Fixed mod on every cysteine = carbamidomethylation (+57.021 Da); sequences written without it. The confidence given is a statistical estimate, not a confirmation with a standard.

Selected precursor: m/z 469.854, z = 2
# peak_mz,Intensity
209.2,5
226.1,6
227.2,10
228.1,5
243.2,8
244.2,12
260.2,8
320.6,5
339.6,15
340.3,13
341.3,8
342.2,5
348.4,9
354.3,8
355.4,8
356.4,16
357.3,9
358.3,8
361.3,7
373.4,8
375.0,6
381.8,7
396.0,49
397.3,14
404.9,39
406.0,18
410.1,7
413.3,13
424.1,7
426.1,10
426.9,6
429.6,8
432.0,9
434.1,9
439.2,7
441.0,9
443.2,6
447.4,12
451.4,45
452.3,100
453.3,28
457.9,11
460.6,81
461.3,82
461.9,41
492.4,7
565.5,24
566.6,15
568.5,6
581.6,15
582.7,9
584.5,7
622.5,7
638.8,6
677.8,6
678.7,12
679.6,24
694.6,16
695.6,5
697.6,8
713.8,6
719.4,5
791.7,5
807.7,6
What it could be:
1. ILLLLLIK	more likely than not, 75%
Measured neutral mass: 937.693 Da
Fragment ions:
ion	m/z
b2-H2O+	209.2
b2+	227.2
y2-NH3+	243.2
y2+	260.2
y3-NH3+	356.4
y3+	373.4
precursor-H2O++	461.3
b6+	679.6

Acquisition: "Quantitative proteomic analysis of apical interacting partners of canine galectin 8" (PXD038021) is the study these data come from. Source organism: Canis lupus familiaris. The study asks which apical surface proteins of polarized canine epithelial cells bind extracellular galectin 8, which lengthens primary cilia. Apical proteins were biotinylated, incubated with GST-galectin 8, purified by two-step affinity purification and identified by GeLC-MS/MS in two independent experiments. Experimental condition: treatment: GST-galectin 8 pull-down; extract: apical biotinylation and two-step affinity purification. Proteins were subjected to digestion with trypsin. Instrument used: LTQ Orbitrap Elite. Fragmentation used: CID. The fragment scans are low resolution (about ±0.5 m/z).